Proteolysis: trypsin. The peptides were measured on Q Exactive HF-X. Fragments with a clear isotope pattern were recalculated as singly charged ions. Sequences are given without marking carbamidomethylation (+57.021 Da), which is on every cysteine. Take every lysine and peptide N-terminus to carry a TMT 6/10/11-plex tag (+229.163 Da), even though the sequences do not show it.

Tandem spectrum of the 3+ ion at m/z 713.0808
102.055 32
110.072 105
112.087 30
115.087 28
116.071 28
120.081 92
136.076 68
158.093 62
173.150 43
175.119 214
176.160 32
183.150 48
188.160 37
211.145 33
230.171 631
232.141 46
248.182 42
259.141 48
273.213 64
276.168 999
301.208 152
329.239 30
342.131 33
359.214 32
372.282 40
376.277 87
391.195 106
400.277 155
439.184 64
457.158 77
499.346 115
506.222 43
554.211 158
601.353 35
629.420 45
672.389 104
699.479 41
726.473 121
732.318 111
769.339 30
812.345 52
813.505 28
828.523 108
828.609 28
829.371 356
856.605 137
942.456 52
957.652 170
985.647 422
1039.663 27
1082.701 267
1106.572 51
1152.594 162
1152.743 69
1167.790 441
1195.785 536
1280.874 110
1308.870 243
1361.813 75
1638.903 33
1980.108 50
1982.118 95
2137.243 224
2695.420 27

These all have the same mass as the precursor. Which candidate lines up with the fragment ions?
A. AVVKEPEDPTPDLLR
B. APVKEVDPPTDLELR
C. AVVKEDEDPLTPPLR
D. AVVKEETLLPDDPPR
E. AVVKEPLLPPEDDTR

Choice E (AVVKEPLLPPEDDTR). The b and y ion matches total 9 for A, 3 for B, 8 for C, 8 for D and 17 for E.

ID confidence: very strong, 99%
Ions assigned:
ion	m/z
y1	175.12
y2	276.17
y3	391.20
y4	506.22
y6	732.32
y7	829.37
y8	942.46
y10	1152.59
y12	1638.90
b1	301.21
b2	400.28
b3	499.35
b4	856.61
b5	985.65
b6	1082.70
b7	1195.79
b8	1308.87
y1-NH3	158.09
y2-NH3	259.14
y7-NH3	812.35
a1	273.21
a2	372.28
a4	828.61
a5	957.65
a7	1167.79
a8	1280.87
parent	2137.24
int(PL-CO)	183.15
int(PL)	211.15
int(PED)	342.13
int(PPED)	439.18
int(PEDD)	457.16
int(PPEDD)	554.21
imm. E	102.06
imm. R-NH3	112.09
whole tag	230.17